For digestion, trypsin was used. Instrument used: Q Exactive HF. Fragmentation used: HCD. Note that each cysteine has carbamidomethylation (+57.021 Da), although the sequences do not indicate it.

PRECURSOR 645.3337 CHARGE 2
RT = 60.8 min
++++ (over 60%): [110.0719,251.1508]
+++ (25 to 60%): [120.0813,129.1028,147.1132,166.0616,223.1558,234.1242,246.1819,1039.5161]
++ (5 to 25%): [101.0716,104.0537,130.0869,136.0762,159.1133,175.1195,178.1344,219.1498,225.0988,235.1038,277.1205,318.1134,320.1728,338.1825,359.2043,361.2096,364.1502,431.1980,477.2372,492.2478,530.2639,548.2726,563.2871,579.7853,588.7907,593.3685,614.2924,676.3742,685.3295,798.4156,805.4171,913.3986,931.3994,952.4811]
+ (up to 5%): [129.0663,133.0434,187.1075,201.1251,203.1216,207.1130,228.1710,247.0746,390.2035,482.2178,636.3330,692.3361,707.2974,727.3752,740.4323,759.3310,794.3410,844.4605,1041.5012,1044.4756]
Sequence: LHSFELAMDVK
Chance of being right: 0.99
Modifications: none
Elemental formula: C58H92N14O17S
Mass error: +3.3 ppm
Share of listed intensity explained: 69%
Backbone bonds with an ion: 10 of 10
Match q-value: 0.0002
Observed mass: 1288.653 Da
Residues the ladder does not order: none
Peak identities: 251.1508 [b2]; 110.0719 [Imm-H]; 246.1819 [y2]; 120.0813 [Imm-F]; 147.1132 [y1]; 1039.5161 [y9]; 223.1558 [a2]; 129.1028 [y1-H2O]; 130.0869 [y1-NH3]; 225.0988 [internal-HS]; 364.1502 [internal-SFE]; 588.7907 [y10^2]; 563.2871 [y5]; 338.1825 [b3]; 361.2096 [y3]; 492.2478 [y4]; 579.7853 [y10-H2O^2]; 320.1728 [b3-H2O]; 952.4811 [y8]; 614.2924 [b5]; 104.0537 [Imm-M]; 676.3742 [y6]; 477.2372 [internal-SFEL]; 318.1134 [internal-AMD]; 798.4156 [b7]; 431.1980 [internal-LAMD]; 805.4171 [y7]; 277.1205 [internal-FE]; 636.3330 [parent-H2O^2]; 1044.4756 [b9]; 727.3752 [b6]; 390.2035 [internal-FEL]; 228.1710 [y2-H2O]; 247.0746 [internal-MD]